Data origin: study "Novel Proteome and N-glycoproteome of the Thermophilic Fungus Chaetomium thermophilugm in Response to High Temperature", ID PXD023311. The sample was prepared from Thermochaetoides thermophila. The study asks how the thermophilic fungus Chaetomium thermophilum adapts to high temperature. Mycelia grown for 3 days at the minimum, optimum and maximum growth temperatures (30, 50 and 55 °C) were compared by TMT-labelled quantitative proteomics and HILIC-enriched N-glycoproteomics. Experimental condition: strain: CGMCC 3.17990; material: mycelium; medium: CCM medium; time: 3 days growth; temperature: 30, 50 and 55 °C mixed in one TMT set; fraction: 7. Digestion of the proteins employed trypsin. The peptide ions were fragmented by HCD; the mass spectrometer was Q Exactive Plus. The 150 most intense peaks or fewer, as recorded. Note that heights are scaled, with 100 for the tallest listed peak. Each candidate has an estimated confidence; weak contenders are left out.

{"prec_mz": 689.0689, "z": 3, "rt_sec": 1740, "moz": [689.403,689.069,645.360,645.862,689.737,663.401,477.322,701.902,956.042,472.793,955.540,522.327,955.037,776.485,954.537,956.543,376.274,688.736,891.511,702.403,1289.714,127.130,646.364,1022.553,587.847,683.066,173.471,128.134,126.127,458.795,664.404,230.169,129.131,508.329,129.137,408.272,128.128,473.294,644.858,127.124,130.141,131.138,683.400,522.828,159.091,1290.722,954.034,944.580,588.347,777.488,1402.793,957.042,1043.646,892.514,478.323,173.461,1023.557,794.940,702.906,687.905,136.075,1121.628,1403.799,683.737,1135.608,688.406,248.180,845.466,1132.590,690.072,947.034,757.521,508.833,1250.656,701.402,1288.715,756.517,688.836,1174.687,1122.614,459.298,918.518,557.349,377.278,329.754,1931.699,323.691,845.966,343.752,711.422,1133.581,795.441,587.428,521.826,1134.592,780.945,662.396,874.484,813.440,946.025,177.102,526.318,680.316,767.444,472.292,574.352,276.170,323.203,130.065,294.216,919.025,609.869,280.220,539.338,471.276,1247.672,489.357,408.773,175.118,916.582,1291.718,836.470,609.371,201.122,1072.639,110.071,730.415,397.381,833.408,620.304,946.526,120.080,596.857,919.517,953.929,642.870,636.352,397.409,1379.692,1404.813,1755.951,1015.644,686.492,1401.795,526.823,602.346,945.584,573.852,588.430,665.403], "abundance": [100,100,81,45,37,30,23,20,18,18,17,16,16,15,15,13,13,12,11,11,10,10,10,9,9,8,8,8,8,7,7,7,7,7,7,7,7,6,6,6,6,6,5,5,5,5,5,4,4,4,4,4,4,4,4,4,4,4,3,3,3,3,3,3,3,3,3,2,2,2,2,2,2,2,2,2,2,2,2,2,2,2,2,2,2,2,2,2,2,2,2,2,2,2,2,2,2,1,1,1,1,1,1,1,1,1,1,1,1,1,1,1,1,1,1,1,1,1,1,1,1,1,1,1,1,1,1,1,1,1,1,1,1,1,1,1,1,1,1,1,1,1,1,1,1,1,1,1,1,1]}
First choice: [TMT6plex]-K[TMT6plex]VEEVMDIWTK[TMT6plex]
Probability: 0.99
PTMs: a TMT 6/10/11-plex tag on the N-terminus, a TMT 6/10/11-plex tag on K1 and a TMT 6/10/11-plex tag on K11
Calculated mass: 2064.1898 Da
Precursor mass error: -2.4 ppm
From protein: Aminopeptidase (CTHT_0067310, G0SGR7)
Position in protein: 461-471
Taxon: Chaetomium thermophilum
Order not shown by the fragments: none
Identified fragments: p^3 iso1 (689.403); p^3 (689.069); b7^2 (645.360); b7^2 iso1 (645.862); p^3 iso2 (689.737); y3 (663.401); y2 (477.322); b8^2 (701.902); b4^2 (472.793); b5^2 (522.327); y4 (776.485); y1 (376.274); y5 (891.511); b8^2 iso1 (702.403); b7 (1289.714); reporter ion (127.130); b7^2 iso2 (646.364); y6 (1022.553); b6^2 (587.847); p-18^3 (683.066); reporter ion (128.134); reporter ion (126.127); y3 iso1 (664.404); intact tag (230.169); reporter ion (129.131); reporter ion (129.137); b3^2 (408.272); reporter ion (128.128); b4^2 iso1 (473.294); reporter ion (127.124); reporter ion (130.141); reporter ion (131.138); p-18^3 iso1 (683.400); b5^2 iso1 (522.828); imm. W (159.091); b7 iso1 (1290.722); b4 (944.580); b6^2 iso1 (588.347); y4 iso1 (777.488); b8 (1402.793); b5 (1043.646); y5 iso1 (892.514); y2 iso1 (478.323); y6 iso1 (1023.557); b9^2 (794.940); b8^2 iso2 (702.906); y7 (1121.628); b8 iso1 (1403.799); p-18^3 iso2 (683.737); b10^2 (845.466); p^3 iso3 (690.072); y8 (1250.656); b6 (1174.687); y1 iso1 (377.278); y3-17^2 (323.691); b10^2 iso1 (845.966); b2^2 (343.752); b9^2 iso1 (795.441); b1 (587.428); y5-17 (874.484); b1^2 (294.216); b3^2 iso1 (408.773); a4 (916.582); b7 iso2 (1291.718); b7-18^2 (636.352); y9 (1379.692); b8 iso2 (1404.813); b2 (686.492); b4 iso1 (945.584); b1 iso1 (588.430); y3 iso2 (665.403)